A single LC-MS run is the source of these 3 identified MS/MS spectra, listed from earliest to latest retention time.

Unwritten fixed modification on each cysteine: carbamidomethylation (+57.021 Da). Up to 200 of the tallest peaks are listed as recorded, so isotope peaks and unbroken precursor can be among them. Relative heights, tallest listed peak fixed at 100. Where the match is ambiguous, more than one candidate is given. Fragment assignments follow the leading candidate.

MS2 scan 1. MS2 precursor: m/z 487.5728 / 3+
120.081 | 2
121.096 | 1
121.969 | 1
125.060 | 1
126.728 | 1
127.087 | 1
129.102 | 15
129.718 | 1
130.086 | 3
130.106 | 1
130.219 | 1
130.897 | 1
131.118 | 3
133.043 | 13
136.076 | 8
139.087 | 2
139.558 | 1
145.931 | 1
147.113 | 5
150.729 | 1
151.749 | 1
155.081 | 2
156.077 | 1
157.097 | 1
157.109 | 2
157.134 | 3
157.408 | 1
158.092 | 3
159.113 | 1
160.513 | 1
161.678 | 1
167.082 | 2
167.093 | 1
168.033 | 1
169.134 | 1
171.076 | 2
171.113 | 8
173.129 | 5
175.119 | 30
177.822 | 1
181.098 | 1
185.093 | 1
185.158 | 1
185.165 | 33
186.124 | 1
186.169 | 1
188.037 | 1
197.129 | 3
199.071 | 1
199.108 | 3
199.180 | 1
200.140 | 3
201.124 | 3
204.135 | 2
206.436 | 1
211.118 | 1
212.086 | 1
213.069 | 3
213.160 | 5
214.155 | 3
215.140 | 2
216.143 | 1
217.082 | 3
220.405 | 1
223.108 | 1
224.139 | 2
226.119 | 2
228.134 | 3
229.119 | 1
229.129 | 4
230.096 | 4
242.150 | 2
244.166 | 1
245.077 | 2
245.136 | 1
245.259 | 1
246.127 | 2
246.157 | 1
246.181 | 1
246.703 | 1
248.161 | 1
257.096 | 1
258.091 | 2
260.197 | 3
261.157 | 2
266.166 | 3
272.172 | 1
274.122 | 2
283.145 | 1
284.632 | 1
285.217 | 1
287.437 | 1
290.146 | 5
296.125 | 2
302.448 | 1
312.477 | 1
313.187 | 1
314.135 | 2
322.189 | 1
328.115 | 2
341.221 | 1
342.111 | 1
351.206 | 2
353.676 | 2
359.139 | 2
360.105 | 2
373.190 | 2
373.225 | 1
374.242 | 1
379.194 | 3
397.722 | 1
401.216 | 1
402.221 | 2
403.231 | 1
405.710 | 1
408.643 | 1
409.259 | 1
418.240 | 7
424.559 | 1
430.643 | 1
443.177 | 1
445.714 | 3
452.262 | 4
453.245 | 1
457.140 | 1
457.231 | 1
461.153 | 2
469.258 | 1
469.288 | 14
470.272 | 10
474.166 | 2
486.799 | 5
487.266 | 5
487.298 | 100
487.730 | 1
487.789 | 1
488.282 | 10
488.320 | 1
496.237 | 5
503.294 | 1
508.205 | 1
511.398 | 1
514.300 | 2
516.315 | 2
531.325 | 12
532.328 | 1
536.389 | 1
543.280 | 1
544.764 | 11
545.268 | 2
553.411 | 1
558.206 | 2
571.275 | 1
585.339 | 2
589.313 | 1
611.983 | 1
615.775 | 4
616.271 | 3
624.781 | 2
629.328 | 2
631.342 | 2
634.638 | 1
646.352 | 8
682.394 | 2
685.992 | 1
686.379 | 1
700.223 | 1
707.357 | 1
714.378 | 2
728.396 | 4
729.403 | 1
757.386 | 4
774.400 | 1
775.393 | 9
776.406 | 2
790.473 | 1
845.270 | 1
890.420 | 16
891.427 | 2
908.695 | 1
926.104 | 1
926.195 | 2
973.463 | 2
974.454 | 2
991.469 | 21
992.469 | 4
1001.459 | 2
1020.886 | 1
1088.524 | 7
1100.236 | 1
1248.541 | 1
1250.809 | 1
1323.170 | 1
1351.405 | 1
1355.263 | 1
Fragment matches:
- y1, 175.119
- y2, 290.146
- y3, 418.240
- y4, 531.325
- y4²⁺, 266.166
- y5, 646.352
- y6, 775.393
- y7, 890.420
- y7²⁺, 445.714
- y8, 991.469
- y8²⁺, 496.237
- y9, 1088.524
- y9²⁺, 544.764
- y10²⁺, 624.781
- b2, 213.160
- b3, 373.190
- y1-H2O, 157.109
- y1-NH3, 158.092
- y3-NH3, 401.216
- y4-NH3, 514.300
- y5-NH3, 629.328
- y6-H2O, 757.386
- y6-H2O²⁺, 379.194
- y8-H2O, 973.463
- y10-H2O²⁺, 615.775
- a2, 185.165
- PT-CO internal, 171.113
- PT-H2O internal, 181.098
- TD-H2O internal, 199.071
- PT internal, 199.108
- DL-CO internal, 201.124
- TD internal, 217.082
- DL internal, 229.119
- CP-CO internal, 230.096
- DE internal, 245.077
- IC-CO internal, 246.127
- CP internal, 258.091
- IC internal, 274.122
- PTD-H2O internal, 296.125
- PTD internal, 314.135
- CPT internal, 359.139
- DED internal, 360.105
- PTDE internal, 443.177
- TDED internal, 461.153
- CPTD internal, 474.166
- PTDED internal, 558.206
- imm C(cam), 133.043
- a2+i, 186.169
- y4+i, 532.328
- y9²⁺+i, 545.268
- y10-H2O²⁺+i, 616.271
- y7+i, 891.427
- y8+i, 992.469
Possible sequences:
1. VICPTDEDLKDR (almost certain)
Calculated mass: 1459.6977 Da
Explained intensity: 44%
Bond coverage: 10 of 11

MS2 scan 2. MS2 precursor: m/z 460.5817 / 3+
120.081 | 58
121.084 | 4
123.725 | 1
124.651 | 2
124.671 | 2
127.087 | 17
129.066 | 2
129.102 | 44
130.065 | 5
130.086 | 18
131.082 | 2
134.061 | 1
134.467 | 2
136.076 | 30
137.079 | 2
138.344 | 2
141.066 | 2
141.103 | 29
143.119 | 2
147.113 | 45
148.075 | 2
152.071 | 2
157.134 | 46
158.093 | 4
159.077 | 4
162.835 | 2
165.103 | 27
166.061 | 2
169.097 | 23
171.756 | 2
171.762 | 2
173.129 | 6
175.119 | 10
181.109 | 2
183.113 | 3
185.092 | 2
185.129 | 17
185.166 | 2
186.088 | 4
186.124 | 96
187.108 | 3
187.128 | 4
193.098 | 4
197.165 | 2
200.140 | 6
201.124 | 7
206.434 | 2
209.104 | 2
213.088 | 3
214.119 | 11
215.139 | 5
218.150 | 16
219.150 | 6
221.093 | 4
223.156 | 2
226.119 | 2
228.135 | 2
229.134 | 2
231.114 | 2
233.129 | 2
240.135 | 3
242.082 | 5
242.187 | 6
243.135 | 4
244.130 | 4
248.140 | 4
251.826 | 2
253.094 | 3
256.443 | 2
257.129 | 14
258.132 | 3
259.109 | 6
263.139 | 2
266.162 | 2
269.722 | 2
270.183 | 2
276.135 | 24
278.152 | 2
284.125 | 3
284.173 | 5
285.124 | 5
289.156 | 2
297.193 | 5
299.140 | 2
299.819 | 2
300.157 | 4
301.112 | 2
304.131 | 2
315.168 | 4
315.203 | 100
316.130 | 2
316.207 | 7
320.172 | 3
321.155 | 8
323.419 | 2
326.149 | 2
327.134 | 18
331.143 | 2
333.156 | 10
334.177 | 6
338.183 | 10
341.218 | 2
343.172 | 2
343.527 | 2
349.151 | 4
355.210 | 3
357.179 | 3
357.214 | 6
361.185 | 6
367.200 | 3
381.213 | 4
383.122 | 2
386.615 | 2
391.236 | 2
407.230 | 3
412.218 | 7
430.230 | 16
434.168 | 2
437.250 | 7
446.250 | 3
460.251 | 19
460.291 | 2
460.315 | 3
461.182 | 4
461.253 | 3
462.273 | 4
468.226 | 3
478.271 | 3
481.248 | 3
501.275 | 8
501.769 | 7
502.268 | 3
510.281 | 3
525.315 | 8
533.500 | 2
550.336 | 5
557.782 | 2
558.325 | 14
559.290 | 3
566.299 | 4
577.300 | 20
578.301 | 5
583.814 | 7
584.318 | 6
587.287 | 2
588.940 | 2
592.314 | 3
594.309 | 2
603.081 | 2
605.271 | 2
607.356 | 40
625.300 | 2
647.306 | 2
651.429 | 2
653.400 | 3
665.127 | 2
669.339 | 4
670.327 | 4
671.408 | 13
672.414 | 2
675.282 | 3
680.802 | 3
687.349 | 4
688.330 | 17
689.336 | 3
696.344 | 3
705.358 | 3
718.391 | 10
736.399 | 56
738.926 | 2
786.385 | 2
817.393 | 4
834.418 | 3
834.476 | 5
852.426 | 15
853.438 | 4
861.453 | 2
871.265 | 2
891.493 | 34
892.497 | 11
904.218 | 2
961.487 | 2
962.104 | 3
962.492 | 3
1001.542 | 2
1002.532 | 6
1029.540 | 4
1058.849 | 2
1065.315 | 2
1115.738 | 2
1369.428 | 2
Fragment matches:
- y1, 147.113
- y2, 218.150
- y3, 315.203
- y4, 430.230
- y5, 558.325
- y6, 671.408
- y7, 834.476
- y8, 891.493
- y8²⁺, 446.250
- y9²⁺, 510.281
- y10²⁺, 583.814
- b2, 214.119
- b3, 361.185
- y1-H2O, 129.102
- y1-NH3, 130.086
- y2-H2O, 200.140
- y2-NH3, 201.124
- y3-H2O, 297.193
- y4-H2O, 412.218
- y6-H2O, 653.400
- y8-H2O²⁺, 437.250
- y9-H2O, 1001.542
- y9-NH3, 1002.532
- y9-H2O²⁺, 501.275
- y9-NH3²⁺, 501.769
- a2, 186.124
- PA-CO internal, 141.103
- QG-CO internal, 158.093
- PA internal, 169.097
- DP-CO internal, 185.092
- QG internal, 186.088
- GY-CO internal, 193.098
- DP internal, 213.088
- GY internal, 221.093
- LK internal, 242.187
- KD internal, 244.130
- FQ-CO internal, 248.140
- FQ internal, 276.135
- DPA internal, 284.125
- FQG internal, 333.156
- GYL internal, 334.177
- QGY internal, 349.151
- LKD internal, 357.214
- GYLK internal, 462.273
- imm F, 120.081
- imm Y, 136.076
- imm F+i, 121.084
- imm Y+i, 137.079
- a2+i, 187.128
- y3+i, 316.207
- y9-NH3²⁺+i, 502.268
- y10²⁺+i, 584.318
- y6+i, 672.414
- y8+i, 892.497
Possible sequences:
1. NVFQGYLKDPAK (almost certain)
Calculated mass: 1378.7245 Da
Explained intensity: 53%
Bond coverage: 10 of 11

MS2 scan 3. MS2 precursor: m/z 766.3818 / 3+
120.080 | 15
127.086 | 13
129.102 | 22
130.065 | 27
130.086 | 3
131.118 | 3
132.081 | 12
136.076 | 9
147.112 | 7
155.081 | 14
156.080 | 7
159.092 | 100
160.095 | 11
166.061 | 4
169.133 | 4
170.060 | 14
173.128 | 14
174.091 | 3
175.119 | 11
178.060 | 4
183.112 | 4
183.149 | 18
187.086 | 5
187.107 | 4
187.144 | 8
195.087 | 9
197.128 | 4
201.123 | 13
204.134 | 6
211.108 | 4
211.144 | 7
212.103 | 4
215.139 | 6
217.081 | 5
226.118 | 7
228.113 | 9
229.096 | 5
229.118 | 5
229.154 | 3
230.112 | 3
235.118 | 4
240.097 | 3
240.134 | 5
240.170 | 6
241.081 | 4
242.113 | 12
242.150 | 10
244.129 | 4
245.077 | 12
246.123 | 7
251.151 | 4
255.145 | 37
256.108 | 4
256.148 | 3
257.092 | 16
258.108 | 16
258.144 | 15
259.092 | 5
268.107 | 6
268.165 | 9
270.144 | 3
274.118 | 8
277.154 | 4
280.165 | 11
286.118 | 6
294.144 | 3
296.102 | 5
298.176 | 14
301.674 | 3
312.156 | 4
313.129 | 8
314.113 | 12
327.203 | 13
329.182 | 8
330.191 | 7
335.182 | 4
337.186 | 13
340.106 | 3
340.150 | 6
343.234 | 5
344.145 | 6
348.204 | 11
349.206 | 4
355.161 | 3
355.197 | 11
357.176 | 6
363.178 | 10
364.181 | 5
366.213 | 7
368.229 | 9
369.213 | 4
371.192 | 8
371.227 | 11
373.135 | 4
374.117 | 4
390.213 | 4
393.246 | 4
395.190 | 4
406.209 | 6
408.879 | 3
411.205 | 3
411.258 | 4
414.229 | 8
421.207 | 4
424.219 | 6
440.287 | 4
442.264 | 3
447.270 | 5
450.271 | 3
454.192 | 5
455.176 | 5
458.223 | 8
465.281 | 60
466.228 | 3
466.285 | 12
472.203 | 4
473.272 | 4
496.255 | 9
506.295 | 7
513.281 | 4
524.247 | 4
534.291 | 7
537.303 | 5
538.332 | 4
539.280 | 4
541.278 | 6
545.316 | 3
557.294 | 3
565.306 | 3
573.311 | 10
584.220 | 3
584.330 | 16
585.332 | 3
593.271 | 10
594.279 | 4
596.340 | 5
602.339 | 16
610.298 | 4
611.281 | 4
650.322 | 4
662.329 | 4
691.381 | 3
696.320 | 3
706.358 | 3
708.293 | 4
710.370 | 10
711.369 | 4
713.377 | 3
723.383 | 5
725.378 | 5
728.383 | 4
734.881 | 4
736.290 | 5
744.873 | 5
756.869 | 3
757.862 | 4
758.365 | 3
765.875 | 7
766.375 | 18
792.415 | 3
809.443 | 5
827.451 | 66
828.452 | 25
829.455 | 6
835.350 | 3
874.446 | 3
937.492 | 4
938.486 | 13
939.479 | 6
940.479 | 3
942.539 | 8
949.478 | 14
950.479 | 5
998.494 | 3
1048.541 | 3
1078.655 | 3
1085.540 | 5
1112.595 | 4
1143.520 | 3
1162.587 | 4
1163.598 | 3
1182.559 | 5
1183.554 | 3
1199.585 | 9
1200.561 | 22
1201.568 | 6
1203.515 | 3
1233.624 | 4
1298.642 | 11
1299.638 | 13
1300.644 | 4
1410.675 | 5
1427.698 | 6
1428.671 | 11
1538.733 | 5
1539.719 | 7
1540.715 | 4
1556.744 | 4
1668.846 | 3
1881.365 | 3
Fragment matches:
- y2, 255.145
- y3, 368.229
- y4, 465.281
- y5, 602.339
- y5²⁺, 301.674
- y7, 827.451
- y7²⁺, 414.229
- y9, 1085.540
- y10, 1200.561
- y11, 1299.638
- y11²⁺, 650.322
- y12, 1428.671
- y13, 1556.744
- b2, 274.118
- b5, 541.278
- b9, 998.494
- y4-H2O, 447.270
- y6-NH3, 713.377
- y10-H2O, 1182.559
- y12-H2O, 1410.675
- y13-H2O, 1538.733
- y13-NH3, 1539.719
- b2-H2O, 256.108
- b3-H2O, 313.129
- b6-H2O, 610.298
- b7-H2O, 723.383
- a2, 246.123
- a5, 513.281
- prec³⁺, 766.375
- SGP internal, 242.113
- GPL internal, 268.165
- PLS-H2O internal, 280.165
- PLS internal, 298.176
- SLQ internal, 329.182
- EVD internal, 344.145
- HPL internal, 348.204
- Q[Deamidated]PQ internal, 355.161
- SGPL internal, 355.197
- QEV internal, 357.176
- PQH internal, 363.178
- LQE internal, 371.192
- DEQ[Deamidated] internal, 374.117
- PLSL internal, 411.258
- LSLQ internal, 442.264
- SLQE internal, 458.223
- QEVD internal, 472.203
- PQHPL internal, 573.311
- PQHPLH internal, 710.370
- imm W, 159.092
- imm W+i, 160.095
- y2+i, 256.148
- HPL internal+i, 349.206
- PQH internal+i, 364.181
- y4+i, 466.285
- PQHPLH internal+i, 711.369
- y7+i, 828.452
- y7+2i, 829.455
- y10-H2O+i, 1183.554
- y10+i, 1201.568
- y11+i, 1300.644
- y13-NH3+i, 1540.715
Possible sequences:
1. WSGPLSLQEVDEQ[Deamidated]PQHPLHV (highly likely)
2. WSGPLSLQEVDEQPQHPLHV picked at isotope +1 (less likely)
Calculated mass: 2296.1124 Da
Explained intensity: 44%
Bond coverage: 12 of 19

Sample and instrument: The sample was obtained from Homo sapiens. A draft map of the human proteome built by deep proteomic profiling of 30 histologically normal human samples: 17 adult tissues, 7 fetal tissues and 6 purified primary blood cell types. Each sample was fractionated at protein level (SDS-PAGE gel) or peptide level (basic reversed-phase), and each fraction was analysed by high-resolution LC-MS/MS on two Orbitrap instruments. Sample details: clinical group: histologically normal; time: fetal; material: liver; extract: basic reversed-phase peptide fractionation; method: basic reversed-phase fractionation, LTQ Orbitrap Elite; fraction: 24. Fragmented by HCD.